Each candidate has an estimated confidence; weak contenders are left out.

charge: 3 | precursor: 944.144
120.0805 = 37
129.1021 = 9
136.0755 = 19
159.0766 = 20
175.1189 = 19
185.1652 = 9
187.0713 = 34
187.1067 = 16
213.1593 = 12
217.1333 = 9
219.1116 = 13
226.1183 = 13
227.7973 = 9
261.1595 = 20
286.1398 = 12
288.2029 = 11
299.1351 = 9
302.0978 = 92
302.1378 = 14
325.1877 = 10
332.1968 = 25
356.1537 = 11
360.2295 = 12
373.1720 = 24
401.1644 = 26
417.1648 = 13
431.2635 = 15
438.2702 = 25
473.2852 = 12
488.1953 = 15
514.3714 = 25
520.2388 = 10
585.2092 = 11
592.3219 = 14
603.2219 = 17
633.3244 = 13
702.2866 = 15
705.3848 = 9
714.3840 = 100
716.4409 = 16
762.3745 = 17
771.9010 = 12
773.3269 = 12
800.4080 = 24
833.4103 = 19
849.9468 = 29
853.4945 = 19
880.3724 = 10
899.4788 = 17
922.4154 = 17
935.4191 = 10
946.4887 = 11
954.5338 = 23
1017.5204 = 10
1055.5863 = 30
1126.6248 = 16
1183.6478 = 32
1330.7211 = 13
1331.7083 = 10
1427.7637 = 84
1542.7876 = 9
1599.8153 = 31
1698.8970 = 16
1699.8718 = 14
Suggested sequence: DADVSDVAFLVVGDPFGATTHSDLILR 0.99
Mods: none | Calculated mass: 2829.4185 Da | Explained intensity: 78% | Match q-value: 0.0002 | Source protein: Diphthine methyl ester synthase (Dph5, Q9CWQ0) | Residues: 71-97 | Organism: Mus musculus | Measured neutral mass: 2829.410 Da
Ions assigned:
mz,ion
120.0805,imm(F)
159.0766,a2
175.1189,y1
185.1652,LV-CO internal
187.0713,b2
187.1067,VS internal
213.1593,LV internal
219.1116,AF internal
261.1595,FL internal
286.1398,ADV internal
288.2029,y2
302.0978,b3
332.1968,AFL internal
360.2295,FLV internal
373.1720,a4
401.1644,b4
417.1648,DVSD internal
431.2635,VAFL internal
488.1953,b5
514.3714,y4
585.2092,b6-H2O
592.3219,y11^2
603.2219,b6
702.2866,b7
705.3848,y13-H2O^2
714.3840,y13^2
716.4409,y6
771.9010,y14^2
773.3269,b8
800.4080,y15^2
849.9468,y16^2
853.4945,y7
899.4788,y17^2
954.5338,y8
1055.5863,y9
1126.6248,y10
1183.6478,y11
1330.7211,y12
1427.7637,y13
1542.7876,y14
1599.8153,y15
1698.8970,y16

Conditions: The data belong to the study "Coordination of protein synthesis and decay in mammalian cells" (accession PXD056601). Species: Mus musculus. The protease used was trypsin. Spectra were recorded on Orbitrap Exploris 480 using HCD fragmentation.